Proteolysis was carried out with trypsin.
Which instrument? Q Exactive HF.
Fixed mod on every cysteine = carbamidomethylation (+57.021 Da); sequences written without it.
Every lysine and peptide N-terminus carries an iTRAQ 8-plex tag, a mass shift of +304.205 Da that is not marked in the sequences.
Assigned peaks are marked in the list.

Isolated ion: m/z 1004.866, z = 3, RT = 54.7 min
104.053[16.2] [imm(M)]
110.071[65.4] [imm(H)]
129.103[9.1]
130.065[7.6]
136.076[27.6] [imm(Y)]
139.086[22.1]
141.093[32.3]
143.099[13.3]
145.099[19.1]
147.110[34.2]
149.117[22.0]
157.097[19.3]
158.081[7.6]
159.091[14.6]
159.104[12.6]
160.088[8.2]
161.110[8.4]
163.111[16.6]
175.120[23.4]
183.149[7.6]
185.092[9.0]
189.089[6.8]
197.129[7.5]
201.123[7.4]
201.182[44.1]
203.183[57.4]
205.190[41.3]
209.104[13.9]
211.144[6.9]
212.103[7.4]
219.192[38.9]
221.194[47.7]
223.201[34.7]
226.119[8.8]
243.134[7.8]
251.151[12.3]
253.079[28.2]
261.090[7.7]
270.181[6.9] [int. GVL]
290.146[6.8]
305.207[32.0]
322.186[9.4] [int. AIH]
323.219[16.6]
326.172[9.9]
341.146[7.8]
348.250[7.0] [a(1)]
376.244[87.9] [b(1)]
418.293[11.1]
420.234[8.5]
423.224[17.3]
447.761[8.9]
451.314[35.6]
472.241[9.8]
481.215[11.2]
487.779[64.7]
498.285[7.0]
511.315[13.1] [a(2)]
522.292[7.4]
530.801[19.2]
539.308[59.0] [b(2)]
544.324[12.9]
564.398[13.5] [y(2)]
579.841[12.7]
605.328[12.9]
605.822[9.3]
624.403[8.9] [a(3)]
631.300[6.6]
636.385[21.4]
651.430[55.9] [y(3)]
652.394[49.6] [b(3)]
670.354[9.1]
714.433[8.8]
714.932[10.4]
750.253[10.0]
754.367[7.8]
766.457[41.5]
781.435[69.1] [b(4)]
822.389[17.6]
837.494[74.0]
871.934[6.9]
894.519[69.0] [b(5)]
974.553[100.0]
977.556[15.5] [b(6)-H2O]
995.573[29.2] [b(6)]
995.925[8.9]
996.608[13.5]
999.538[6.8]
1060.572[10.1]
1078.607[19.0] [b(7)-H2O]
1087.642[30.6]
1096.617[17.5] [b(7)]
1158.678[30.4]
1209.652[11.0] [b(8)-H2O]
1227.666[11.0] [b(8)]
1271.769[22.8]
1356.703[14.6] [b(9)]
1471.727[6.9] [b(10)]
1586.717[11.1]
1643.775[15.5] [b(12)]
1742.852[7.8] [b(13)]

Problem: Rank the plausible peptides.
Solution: AYIEITTMEDDGVLAIHANSKL
Confidence: 0.90
Close rivals: -

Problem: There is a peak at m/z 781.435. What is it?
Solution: You are looking at b(4) at m/z 781.435, which corresponds to the first 4 residues (AYIE), charge 1+.